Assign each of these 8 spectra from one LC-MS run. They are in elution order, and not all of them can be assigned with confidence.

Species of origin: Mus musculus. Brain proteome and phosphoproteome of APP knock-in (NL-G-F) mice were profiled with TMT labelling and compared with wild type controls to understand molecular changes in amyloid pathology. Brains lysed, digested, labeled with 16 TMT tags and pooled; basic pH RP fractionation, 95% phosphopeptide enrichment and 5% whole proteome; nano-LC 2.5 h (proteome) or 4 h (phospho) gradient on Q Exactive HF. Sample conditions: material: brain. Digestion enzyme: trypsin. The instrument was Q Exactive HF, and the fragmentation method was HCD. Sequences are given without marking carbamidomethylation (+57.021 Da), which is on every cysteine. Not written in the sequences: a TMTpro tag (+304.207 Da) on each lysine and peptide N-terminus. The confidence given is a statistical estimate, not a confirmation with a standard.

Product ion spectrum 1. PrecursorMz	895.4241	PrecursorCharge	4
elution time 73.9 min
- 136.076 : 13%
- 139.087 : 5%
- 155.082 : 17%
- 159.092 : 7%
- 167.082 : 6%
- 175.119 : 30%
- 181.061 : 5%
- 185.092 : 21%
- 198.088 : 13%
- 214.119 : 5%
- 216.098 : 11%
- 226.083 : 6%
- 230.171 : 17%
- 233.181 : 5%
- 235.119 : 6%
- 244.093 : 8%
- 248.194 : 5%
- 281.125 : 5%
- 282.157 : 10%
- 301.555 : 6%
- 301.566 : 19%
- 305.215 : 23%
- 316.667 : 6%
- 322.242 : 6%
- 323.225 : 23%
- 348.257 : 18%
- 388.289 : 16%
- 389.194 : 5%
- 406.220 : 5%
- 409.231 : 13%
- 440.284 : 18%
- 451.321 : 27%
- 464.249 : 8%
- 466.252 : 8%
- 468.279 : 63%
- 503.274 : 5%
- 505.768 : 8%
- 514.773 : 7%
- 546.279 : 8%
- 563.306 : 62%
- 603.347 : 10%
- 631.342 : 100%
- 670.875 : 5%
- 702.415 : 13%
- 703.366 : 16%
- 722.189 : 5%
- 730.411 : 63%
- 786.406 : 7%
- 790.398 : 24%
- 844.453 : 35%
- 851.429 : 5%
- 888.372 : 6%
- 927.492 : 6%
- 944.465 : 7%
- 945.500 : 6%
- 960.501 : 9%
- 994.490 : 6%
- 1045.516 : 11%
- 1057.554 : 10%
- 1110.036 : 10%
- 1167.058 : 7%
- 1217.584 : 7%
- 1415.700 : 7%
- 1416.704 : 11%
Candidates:
1. YYVNTTTNETTWERPSSSPGISAS(ph)PGPHR isolated at M+2 (confidence 99%)
Theoretical neutral mass: 3575.6643 Da
Protein: Growth arrest-specific protein 7 (Gas7, F6QB26)
Observed mass: 3577.667 Da (M+2 peak)
Annotation:
mz,ion
175.12,y1
409.23,y3
466.25,y4
563.31,y5
282.16,y5^2
888.37,y8
468.28,b1
631.34,b2
730.41,b3
844.45,b4
945.50,b5
546.28,y5-NH3
316.67,y6-H3PO4^2
703.37,y7-H3PO4
790.40,y8-H3PO4
960.50,y10-H3PO4
1057.55,y11-H3PO4
1415.70,y15-H3PO4
786.41,y16-H3PO4^2
994.49,y19-H3PO4^2
927.49,b5-H2O
440.28,a1
603.35,a2
702.42,a3
155.08,int. PG
167.08,int. PS-H2O
185.09,int. PS
198.09,int. NT-H2O
214.12,int. VN
216.10,int. NT
226.08,int. NE-H2O
235.12,int. PH
244.09,int. NE
389.19,int. PGPH
136.08,imm. Y
159.09,imm. W
305.22,whole tag
1416.70,y15-H3PO4 iso1

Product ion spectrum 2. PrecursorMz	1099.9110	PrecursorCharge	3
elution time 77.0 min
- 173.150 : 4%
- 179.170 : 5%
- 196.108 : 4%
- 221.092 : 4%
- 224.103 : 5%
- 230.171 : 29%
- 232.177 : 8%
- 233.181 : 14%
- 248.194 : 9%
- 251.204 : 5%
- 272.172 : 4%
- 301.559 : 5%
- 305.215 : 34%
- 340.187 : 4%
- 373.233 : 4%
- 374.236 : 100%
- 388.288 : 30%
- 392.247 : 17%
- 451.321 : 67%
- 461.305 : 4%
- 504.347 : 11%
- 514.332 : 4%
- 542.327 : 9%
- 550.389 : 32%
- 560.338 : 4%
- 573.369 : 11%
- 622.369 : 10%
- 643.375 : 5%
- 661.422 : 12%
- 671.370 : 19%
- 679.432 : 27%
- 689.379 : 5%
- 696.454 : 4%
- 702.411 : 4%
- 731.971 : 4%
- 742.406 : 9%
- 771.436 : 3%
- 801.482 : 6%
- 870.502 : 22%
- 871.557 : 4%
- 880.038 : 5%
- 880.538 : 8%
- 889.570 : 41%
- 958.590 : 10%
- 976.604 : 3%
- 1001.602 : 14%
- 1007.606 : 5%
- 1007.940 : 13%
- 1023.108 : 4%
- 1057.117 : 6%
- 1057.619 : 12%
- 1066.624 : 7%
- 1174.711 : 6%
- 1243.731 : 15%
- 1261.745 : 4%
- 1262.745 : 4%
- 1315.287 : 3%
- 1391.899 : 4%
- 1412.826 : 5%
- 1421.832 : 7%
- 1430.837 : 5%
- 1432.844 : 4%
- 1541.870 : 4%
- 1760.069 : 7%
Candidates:
1. HLEQ(deam)RLKLMASDM(ox)IES(ph)CVK (confidence 35%)
Observed mass: 3296.711 Da
Annotation:
mz,ion
451.32,y1
550.39,y2
880.04,b9^2
305.22,whole tag
880.54,b9^2 iso1

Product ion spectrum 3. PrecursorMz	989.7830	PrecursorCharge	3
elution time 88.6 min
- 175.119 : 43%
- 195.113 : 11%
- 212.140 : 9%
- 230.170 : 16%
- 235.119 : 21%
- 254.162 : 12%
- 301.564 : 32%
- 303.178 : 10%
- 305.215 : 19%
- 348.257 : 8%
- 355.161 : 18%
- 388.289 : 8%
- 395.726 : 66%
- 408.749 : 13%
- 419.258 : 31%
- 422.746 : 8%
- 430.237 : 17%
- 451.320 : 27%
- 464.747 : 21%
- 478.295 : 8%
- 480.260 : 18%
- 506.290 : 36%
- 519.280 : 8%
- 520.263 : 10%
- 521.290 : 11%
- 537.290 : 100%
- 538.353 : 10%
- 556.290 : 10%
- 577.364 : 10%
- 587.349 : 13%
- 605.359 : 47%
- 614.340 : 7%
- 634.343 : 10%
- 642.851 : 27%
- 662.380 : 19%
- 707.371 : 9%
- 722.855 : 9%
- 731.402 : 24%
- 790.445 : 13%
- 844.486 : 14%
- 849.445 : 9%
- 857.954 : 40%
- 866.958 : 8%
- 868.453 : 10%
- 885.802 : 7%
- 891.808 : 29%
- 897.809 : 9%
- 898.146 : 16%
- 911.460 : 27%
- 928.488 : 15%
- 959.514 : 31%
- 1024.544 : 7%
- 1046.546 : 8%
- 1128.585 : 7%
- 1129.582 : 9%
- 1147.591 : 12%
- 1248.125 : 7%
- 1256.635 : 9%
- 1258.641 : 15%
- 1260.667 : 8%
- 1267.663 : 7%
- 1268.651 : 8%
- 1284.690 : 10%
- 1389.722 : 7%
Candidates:
1. NSVGS(ph)LDSTIEGSVIS(ph)S(ph)PRPHQR (confidence 50%)
2. NSVGS(ph)LDSTIEGS(ph)VISS(ph)PRPHQR (confidence 45%)
The doubt is over which residue is modified.
Protein: IQ motif and SEC7 domain-containing protein 2 (Iqsec2, Q5DU25)
Observed mass: 2966.327 Da
Annotation (top candidate):
mz,ion
175.12,y1
303.18,y2
537.29,y4
790.45,y6
395.73,y6^2
419.26,b1
506.29,b2
605.36,b3
662.38,b4
519.28,y4-H2O
520.26,y4-NH3
430.24,y7-H3PO4^2
587.35,b3-H2O
731.40,b5-H3PO4
844.49,b6-H3PO4
959.51,b7-H3PO4
1046.55,b8-H3PO4
1147.59,b9-H3PO4
1260.67,b10-H3PO4
1389.72,b11-H3PO4
478.30,a2
577.36,a3
235.12,int. PH
254.16,int. PR
305.22,whole tag

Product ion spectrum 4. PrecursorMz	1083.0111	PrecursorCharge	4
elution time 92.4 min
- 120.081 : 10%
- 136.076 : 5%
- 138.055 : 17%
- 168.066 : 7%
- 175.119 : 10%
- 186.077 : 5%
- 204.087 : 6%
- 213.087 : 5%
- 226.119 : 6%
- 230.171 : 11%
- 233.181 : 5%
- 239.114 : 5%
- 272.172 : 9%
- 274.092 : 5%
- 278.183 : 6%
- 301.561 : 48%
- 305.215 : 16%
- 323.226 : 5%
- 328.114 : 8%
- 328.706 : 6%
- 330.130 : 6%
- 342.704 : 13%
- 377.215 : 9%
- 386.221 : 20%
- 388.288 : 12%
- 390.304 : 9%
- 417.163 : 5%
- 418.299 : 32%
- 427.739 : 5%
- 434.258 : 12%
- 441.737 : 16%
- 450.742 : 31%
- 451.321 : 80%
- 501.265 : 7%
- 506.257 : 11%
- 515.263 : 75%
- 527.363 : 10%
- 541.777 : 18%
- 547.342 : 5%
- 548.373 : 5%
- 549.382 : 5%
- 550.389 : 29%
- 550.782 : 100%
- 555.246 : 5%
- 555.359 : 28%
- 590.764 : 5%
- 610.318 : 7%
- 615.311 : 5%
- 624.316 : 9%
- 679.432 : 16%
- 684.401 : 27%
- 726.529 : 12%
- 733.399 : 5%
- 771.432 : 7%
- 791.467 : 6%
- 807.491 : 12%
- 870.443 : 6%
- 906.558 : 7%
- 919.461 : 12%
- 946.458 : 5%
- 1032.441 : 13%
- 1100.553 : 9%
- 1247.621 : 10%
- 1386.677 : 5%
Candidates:
1. LHESEEAFIPDDSSQYRT(ph)PS(ph)PGEQQQVQEVK isolated at M+2 (confidence 30%)
2. LHESEEAFIPDDS(ph)SQYRTPS(ph)PGEQQQVQEVK isolated at M+2 (confidence 15%)
3. LHESEEAFIPDDSS(ph)QYRTPS(ph)PGEQQQVQEVK isolated at M+2 (confidence 10%)
4. LHESEEAFIPDDS(ph)SQYRT(ph)PSPGEQQQVQEVK isolated at M+2 (confidence 5%)
The doubt is over which residue is modified.
Observed mass: 4328.015 Da (M+2 peak)
Annotation (top candidate):
mz,ion
451.32,y1
550.39,y2
679.43,y3
807.49,y4
906.56,y5
919.46,y13^2
418.30,b1
555.36,b2
278.18,b2^2
684.40,b3
342.70,b3^2
771.43,b4
386.22,b4^2
450.74,b5^2
515.26,b6^2
1100.55,b7
550.78,b7^2
1247.62,b8
624.32,b8^2
377.22,b4-H2O^2
441.74,b5-H2O^2
506.26,b6-H2O^2
541.78,b7-H2O^2
615.31,b8-H2O^2
390.30,a1
527.36,a2
213.09,int. PD
328.11,int. PDD
330.13,int. EEA
417.16,int. SEEA
120.08,imm. F
136.08,imm. Y
305.22,whole tag

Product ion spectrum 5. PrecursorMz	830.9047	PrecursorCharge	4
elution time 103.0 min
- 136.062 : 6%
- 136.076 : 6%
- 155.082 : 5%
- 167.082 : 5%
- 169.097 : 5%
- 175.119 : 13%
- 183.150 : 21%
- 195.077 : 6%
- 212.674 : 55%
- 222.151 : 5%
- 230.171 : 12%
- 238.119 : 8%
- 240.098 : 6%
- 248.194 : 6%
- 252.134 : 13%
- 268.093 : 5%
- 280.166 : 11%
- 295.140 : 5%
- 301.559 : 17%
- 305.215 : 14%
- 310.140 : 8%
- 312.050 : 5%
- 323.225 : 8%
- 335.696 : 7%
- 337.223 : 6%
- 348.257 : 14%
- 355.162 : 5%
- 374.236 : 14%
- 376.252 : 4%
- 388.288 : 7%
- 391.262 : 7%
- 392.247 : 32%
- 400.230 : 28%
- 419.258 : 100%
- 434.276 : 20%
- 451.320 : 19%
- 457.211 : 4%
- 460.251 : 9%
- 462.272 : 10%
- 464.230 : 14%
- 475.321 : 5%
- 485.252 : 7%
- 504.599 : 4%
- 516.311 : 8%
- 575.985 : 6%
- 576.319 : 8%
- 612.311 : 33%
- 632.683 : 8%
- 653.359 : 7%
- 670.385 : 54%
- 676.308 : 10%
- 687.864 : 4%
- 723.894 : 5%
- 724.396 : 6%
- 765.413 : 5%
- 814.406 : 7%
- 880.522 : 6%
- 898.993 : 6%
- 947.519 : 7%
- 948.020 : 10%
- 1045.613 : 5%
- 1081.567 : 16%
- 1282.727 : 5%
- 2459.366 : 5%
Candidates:
1. NPPGPIS(ph)SEPAS(ph)PLHTIVIRDPDAAM(ox)R isolated at M+2 (confidence 30%)
2. NPPGPISS(ph)EPAS(ph)PLHTIVIRDPDAAM(ox)R isolated at M+2 (confidence 30%)
3. NPPGPISSEPAS(ph)PLHT(ph)IVIRDPDAAM(ox)R isolated at M+2 (confidence 10%)
4. NPPGPIS(ph)S(ph)EPASPLHTIVIRDPDAAM(ox)R isolated at M+2 (confidence 10%)
The doubt is over which residue is modified.
Observed mass: 3319.590 Da (M+2 peak)
Annotation (top candidate):
mz,ion
175.12,y1
464.23,y4
676.31,y6
419.26,b1
516.31,b2
670.39,b4
880.52,b6
400.23,y4-CH4SO
612.31,y6-CH4SO
653.36,b4-NH3
391.26,a1
814.41,prec-CH4SO^4
252.13,int. PPG
355.16,int. PDAA
462.27,int. PPGPI
305.22,whole tag

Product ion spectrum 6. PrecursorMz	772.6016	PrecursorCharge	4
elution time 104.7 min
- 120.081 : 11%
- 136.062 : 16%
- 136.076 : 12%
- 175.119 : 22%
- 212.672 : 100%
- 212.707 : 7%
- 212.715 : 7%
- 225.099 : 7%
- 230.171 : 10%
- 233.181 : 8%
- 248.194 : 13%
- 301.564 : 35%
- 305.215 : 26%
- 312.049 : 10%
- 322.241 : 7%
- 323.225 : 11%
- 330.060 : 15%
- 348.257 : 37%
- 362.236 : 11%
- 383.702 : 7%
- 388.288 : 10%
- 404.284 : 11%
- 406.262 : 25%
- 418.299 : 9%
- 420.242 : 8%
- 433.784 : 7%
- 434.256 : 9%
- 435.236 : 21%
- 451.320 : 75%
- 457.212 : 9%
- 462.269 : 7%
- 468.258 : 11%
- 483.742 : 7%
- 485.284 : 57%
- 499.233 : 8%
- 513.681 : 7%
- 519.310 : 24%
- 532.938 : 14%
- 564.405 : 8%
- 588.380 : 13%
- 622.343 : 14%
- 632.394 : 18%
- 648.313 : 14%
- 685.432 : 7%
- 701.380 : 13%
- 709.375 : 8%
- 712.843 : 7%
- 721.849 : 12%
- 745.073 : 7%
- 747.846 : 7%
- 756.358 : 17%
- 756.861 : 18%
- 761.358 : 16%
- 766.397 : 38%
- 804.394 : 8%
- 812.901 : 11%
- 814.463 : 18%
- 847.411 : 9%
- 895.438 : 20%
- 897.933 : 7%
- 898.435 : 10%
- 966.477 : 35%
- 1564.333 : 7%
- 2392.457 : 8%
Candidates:
1. TPS(ph)ELHN(deam)DNFS(ph)LSTIAEGSHPNVR (confidence 50%)
2. TPS(ph)ELHNDN(deam)FS(ph)LSTIAEGSHPNVR (confidence 40%)
Protein: Chondroitin sulfate proteoglycan 5 (Cspg5, Q71M36)
Observed mass: 3086.377 Da
Annotation (top candidate):
mz,ion
175.12,y1
485.28,y4
622.34,y5
709.38,y6
766.40,y7
383.70,y7^2
895.44,y8
966.48,y9
483.74,y9^2
406.26,b1
468.26,y4-NH3
701.38,b4-H3PO4
814.46,b5-H3PO4
648.31,b9-H3PO4^2
721.85,b10-H3PO4^2
120.08,imm. F
305.22,whole tag

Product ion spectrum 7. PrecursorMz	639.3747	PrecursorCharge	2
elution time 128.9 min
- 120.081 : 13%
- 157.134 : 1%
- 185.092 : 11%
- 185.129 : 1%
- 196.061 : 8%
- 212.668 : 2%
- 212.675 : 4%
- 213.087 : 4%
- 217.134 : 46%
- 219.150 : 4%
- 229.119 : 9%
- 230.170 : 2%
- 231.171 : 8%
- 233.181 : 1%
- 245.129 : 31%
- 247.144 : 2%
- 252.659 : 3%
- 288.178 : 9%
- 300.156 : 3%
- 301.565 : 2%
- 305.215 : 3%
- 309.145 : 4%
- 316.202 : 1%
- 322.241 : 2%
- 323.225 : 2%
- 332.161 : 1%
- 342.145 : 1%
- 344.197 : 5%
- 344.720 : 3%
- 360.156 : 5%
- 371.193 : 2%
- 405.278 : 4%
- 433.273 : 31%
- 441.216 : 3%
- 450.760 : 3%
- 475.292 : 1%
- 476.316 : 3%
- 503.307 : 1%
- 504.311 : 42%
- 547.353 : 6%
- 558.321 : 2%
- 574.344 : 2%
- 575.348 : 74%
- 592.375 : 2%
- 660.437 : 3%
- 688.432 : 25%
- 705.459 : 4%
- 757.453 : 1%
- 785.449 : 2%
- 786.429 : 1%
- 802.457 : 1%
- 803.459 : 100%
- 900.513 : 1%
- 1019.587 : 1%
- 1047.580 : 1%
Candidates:
1. QAALDPFVL (confidence 99%)
Theoretical neutral mass: 1276.7352 Da
Protein: Receptor-type tyrosine-protein phosphatase zeta (Ptprz1, B9EKR1)
Observed mass: 1276.735 Da
Annotation:
mz,ion
231.17,y2
475.29,y4
433.27,b1
504.31,b2
575.35,b3
688.43,b4
803.46,b5
900.51,b6
1047.58,b7
558.32,b3-NH3
785.45,b5-H2O
786.43,b5-NH3
405.28,a1
476.32,a2
547.35,a3
660.44,a4
1019.59,a7
157.13,int. AL-CO
185.09,int. DP-CO
185.13,int. AL
213.09,int. DP
217.13,int. PF-CO
219.15,int. FV-CO
229.12,int. LD
245.13,int. PF
247.14,int. FV
300.16,int. ALD
344.20,int. PFV
360.16,int. DPF
371.19,int. AALD
120.08,imm. F
305.22,whole tag

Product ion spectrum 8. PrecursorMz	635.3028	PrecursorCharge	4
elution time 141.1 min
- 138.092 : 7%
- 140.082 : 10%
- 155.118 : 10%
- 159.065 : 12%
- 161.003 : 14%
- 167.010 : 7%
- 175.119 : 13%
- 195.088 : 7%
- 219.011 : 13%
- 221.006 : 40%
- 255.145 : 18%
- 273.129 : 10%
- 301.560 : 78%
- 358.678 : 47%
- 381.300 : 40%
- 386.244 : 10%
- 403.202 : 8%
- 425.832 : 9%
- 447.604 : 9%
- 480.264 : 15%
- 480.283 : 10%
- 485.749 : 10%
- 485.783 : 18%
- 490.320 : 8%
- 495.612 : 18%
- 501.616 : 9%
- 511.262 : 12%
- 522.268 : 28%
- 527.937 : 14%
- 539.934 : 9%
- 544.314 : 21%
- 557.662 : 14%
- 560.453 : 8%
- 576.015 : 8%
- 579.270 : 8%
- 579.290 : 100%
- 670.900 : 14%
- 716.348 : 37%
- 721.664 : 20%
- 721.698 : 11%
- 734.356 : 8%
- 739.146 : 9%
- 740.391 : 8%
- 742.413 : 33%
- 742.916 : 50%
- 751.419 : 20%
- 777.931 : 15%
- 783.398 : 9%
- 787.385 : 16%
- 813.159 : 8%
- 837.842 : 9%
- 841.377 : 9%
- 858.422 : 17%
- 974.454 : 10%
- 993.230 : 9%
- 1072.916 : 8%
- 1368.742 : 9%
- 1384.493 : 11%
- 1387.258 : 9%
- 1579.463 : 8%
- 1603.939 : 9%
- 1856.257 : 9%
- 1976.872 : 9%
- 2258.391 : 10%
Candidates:
1. RIS(ph)QTSQVS(ph)IDAAHGYSPR isolated at M+1 (confidence 85%)
2. RISQT(ph)SQVS(ph)IDAAHGYSPR isolated at M+1 (confidence 5%)
The doubt is over which residue is modified.
Theoretical neutral mass: 2536.1797 Da
Protein: Ryanodine receptor 2 (Ryr2, E9Q401)
Observed mass: 2537.182 Da (M+1 peak)
Annotation (top candidate):
mz,ion
175.12,y1
522.27,y4
579.29,y5
716.35,y6
358.68,y6^2
787.39,y7
858.42,y8
255.15,y2-NH3
386.24,b4-H3PO4^2
480.28,b6-H3PO4^2
544.31,b7-H3PO4^2